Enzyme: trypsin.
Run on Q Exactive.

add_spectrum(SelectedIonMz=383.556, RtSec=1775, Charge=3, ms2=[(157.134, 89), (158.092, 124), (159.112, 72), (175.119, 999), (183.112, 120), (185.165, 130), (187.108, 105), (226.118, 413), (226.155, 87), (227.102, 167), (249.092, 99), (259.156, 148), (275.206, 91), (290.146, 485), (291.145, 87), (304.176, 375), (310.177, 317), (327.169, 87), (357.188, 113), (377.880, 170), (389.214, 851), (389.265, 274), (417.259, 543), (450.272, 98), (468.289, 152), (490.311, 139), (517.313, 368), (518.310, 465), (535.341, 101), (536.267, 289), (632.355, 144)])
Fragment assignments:
m/z 158.092: y1-NH3
m/z 175.119: y1
m/z 259.156: y4^2
m/z 290.146: y2
m/z 304.176: b2
m/z 377.880: parent-NH3^3
m/z 389.214: y3
m/z 389.265: a3
m/z 417.259: b3
m/z 490.311: a4
m/z 517.313: y4
m/z 518.310: b4
m/z 632.355: b5
Suggested sequence: RFLTNKVDR
ID confidence: 99%
Mods: none
Elemental formula: C50H85N17O14
Intensity explained: 66%
Bond coverage: 7 of 8
Measured neutral mass: 1147.646 Da
Order not fixed by the main ion series: R1-F2